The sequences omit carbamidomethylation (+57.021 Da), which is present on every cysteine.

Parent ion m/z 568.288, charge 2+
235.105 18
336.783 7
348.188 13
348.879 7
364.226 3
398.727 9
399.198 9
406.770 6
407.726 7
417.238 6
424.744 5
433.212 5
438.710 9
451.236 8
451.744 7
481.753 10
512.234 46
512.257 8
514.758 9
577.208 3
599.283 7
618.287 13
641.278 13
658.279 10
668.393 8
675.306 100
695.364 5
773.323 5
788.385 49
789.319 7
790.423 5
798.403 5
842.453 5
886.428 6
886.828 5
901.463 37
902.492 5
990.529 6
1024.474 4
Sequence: AYLLGEDQAR
Chance of being right: 0.80
Observed mass: 1134.561 Da
Explained peaks:
y6: 675.306
y7: 788.385
y8: 901.463
y8 2+: 451.236
b2: 235.105
b3: 348.188
y6-NH3: 658.279

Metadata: In terms of species, the sample is from Caulobacter vibrioides NA1000. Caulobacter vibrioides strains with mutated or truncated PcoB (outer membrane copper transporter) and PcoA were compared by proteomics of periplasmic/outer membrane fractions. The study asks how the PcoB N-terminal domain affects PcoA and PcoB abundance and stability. Sample details: strain: NA1000; medium: PYE. The proteins had been digested by trypsin. Acquisition was done on timsTOF Pro.